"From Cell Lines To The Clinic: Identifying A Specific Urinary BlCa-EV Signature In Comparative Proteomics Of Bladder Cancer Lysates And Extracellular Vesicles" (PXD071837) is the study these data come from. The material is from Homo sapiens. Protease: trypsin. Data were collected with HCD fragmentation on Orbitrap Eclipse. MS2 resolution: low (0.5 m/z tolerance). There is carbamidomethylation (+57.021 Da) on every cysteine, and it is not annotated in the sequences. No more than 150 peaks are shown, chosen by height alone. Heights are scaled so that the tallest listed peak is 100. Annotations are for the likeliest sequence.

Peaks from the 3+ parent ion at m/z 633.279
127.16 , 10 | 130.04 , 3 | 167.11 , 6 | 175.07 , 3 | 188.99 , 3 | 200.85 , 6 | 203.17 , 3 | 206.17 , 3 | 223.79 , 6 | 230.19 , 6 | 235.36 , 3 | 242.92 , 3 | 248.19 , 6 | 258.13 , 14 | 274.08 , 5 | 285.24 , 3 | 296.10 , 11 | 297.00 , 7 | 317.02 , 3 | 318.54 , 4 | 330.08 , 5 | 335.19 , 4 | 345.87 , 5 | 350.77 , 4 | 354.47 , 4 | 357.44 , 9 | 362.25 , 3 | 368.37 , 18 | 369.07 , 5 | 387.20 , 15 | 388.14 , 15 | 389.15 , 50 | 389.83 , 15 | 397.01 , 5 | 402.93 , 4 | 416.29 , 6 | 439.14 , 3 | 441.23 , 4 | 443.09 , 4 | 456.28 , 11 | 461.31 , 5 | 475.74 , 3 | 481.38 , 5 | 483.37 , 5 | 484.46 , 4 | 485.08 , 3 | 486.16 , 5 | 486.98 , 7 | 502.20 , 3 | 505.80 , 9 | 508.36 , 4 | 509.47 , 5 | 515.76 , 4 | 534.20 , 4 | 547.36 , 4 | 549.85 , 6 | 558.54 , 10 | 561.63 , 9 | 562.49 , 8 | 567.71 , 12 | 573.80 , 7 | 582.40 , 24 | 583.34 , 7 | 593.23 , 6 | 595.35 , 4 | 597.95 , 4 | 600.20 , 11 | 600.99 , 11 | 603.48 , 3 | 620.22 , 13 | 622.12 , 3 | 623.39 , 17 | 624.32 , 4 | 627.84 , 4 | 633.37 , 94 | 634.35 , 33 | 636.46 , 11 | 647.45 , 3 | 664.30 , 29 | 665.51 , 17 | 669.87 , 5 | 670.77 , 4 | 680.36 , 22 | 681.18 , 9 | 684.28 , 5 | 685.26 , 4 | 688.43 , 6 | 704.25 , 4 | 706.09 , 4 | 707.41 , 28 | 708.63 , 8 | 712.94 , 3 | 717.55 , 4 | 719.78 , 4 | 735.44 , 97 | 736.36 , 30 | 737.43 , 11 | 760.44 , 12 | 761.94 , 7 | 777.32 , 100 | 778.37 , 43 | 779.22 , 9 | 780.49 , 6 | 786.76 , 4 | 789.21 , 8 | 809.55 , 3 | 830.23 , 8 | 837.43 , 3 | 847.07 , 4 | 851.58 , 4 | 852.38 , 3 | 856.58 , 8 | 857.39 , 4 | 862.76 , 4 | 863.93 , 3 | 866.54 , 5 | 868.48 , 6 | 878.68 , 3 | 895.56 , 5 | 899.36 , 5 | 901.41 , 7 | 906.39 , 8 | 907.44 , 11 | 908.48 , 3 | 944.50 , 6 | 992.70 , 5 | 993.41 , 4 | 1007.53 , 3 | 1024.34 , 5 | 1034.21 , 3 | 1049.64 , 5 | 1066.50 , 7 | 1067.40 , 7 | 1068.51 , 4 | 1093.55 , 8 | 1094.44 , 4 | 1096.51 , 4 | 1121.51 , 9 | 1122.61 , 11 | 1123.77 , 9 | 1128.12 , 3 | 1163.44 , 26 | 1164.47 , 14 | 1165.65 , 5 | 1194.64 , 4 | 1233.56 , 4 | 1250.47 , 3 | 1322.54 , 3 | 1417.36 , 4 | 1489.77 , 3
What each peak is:
y1 +R	175.07
y2 +C	335.19
y4 +CQ	623.39
y5 +G	680.36
y6 +P	777.32
y6^2+	389.15
y7 +E	906.39
y8 +C	1066.50
y9 +P	1163.44
y9^2+	582.40
b7	593.23
b8 +A	664.30
b9 +A	735.44
b9^2+	368.37
b12 +PCE	1121.51
b12^2+	561.63
y6-17	760.44
a8	636.46
y4 isotope	624.32
y5 isotope	681.18
b9 isotope	736.36
y6 isotope	778.37
y9 isotope	1164.47
First choice: ARPPGGGAAPCEPGCQCR
Match confidence: 90%
PTMs: only the fixed ones
Molecular formula: C74H120N28O25S3
Theoretical neutral mass: 1896.8142 Da
Bonds covered: 10 of 17
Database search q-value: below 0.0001
Species: Homo sapiens
Neutral mass: 1896.815 Da
Order taken from the database: A1-G7, C15-Q16